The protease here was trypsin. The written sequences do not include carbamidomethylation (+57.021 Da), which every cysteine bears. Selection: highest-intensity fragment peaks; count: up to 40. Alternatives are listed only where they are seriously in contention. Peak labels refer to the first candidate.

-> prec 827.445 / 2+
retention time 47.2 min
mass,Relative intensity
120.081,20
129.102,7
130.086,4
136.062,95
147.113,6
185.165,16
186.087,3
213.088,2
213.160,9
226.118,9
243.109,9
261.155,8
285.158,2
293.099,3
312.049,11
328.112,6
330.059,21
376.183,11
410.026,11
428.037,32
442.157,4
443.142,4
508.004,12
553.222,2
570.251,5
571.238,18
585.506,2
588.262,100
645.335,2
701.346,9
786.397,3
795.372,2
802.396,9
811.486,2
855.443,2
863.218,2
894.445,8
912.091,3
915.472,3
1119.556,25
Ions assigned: y(1) at 147.113, y(2) at 261.155, y(3) at 376.183, y(5) at 588.262, y(6) at 701.346, y(7) at 802.396, y(8) at 915.472, b(2) at 213.160, y(1)-H2O at 129.102, y(1)-NH3 at 130.086, y(5)-H2O at 570.251, y(5)-NH3 at 571.238, a(2) at 185.165, internal-VGQ at 285.158, internal-PDD at 328.112, internal-PDDN at 442.157
Hits:
  LVGQNQVITIPDDNK (0.99)
Modifications: none
Molecular formula: C71H120N20O25
Backbone bonds with an ion: 8 of 14
Residues the ladder does not order: L1-V2, G3-V7, P11-D12